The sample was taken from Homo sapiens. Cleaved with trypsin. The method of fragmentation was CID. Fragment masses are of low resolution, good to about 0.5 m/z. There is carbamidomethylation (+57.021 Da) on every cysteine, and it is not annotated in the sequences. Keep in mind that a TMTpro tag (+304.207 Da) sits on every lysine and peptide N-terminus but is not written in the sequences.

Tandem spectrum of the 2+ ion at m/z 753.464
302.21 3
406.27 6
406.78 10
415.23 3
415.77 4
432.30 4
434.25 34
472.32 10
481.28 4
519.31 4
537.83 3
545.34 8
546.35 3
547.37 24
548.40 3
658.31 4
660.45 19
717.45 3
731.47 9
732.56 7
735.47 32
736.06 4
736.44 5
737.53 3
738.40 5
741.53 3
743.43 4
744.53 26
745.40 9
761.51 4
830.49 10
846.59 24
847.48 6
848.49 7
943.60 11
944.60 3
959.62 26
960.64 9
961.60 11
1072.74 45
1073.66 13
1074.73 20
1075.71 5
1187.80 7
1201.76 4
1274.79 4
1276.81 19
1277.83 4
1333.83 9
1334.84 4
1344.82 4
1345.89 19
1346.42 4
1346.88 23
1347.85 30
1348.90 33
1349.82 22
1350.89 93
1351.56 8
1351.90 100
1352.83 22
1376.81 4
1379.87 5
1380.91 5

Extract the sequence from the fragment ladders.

From precursor m/z 753.464 and charge 2+, the neutral mass comes to 1504.913 Da.

y series (read from the C-terminus; start 19.018, water plus a proton):
y 432.30: +413.28 = a gap, left open
y 545.34: +113.04 = L/I
y 846.59: +301.25 = a gap that fits D + W (order open)
y 959.62: +113.03 = L/I
y 1072.74: +113.12 = L/I
Spacing between the final y ion and MH+: 433.18 = E with the terminal +304.21

b series, read from the N-terminus, starting from a proton (1.007):
b1 434.25: +433.24 = E with the terminal +304.21
b2 547.37: +113.12 = L/I
b3 660.45: +113.08 = L/I
b4 761.51: +101.06 = T
b5 848.49: +86.98 = S
b6 961.60: +113.11 = L/I
b7 1074.73: +113.13 = L/I
b8 1187.80: +113.07 = L/I
b9 1274.79: +86.99 = S
Step from the last b ion to MH+ less water: 213.12 = a gap that fits G + R, or N + V (order open)

These singly charged ions give only part of the sequence: ELLTSLLLS(213.12 Da). Read L as L or I.

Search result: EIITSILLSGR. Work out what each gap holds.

213.12 Da is GR, whose residues add up to 213.123.
Total: 1504.915 Da calculated, 1504.913 Da from the precursor.

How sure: confident
Marked peaks: 302.21 is y3-NH3, 406.27 is a1, 415.23 is y4-NH3, 432.30 is y4, 434.25 is b1, 519.31 is a2, 545.34 is y5, 546.35 is y5 iso1, 547.37 is b2, 548.40 is b2 iso1, 660.45 is b3, 743.43 is b4-H2O, 744.53 is precursor-H2O++, 761.51 is b4, 830.49 is b5-H2O, 846.59 is y8, 847.48 is y8 iso1, 848.49 is b5, 943.60 is b6-H2O, 959.62 is y9, 960.64 is y9 iso1, 961.60 is b6, 1072.74 is y10, 1073.66 is y10 iso1, 1074.73 is b7, 1075.71 is b7 iso1, 1187.80 is b8, 1274.79 is b9